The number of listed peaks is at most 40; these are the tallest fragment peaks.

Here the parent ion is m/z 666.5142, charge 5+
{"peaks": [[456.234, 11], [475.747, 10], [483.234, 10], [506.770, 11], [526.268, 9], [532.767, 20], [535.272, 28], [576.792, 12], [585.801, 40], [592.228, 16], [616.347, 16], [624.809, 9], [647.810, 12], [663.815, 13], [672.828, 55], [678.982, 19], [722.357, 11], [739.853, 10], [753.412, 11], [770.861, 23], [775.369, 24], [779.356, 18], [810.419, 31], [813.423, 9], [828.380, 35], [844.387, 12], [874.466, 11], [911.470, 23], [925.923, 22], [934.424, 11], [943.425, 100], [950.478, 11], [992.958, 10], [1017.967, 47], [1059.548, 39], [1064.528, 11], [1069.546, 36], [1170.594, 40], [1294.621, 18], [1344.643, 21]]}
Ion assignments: 616.347 y5; 753.412 y6 +H; 810.419 y7 +G; 911.470 y8 +T; 456.234 y8 2+; 506.770 y9 2+ +T; 1069.546 y10 +G; 535.272 y10 2+; 1170.594 y11 +T; 585.801 y11 2+; 1344.643 y12 +C[Propionamide]; 672.828 y12 2+; 722.357 y13 2+ +V; 844.387 y15 2+ +ED; 925.923 y16 2+ +Y; 1017.967 y18 2+ +PS; 678.982 y18 3+; 1294.621 b12; 647.810 b12 2+; 739.853 b14 2+ +PS; 943.425 b17 2+ +YED; 992.958 b18 2+ +V; 526.268 y10-H2O 2+; 576.792 y11-H2O 2+; 663.815 y12-H2O 2+; 770.861 y14-H2O 2+; 934.424 b17-H2O 2+; 592.228 int(PSYED)
Match: TEVGYSHGIVHNPSYEDVC[Propionamide]TGTTGHNEVVR, 0.40
Precursor neutral mass: 3327.535 Da

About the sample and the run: Origin (species): Arabidopsis thaliana. Experimental condition: strain: Col-0; time: 2.5 weeks growth; medium: soil, 16 hour photoperiod. The sample was digested using trypsin. The experiment used Q Exactive as its mass spectrometer.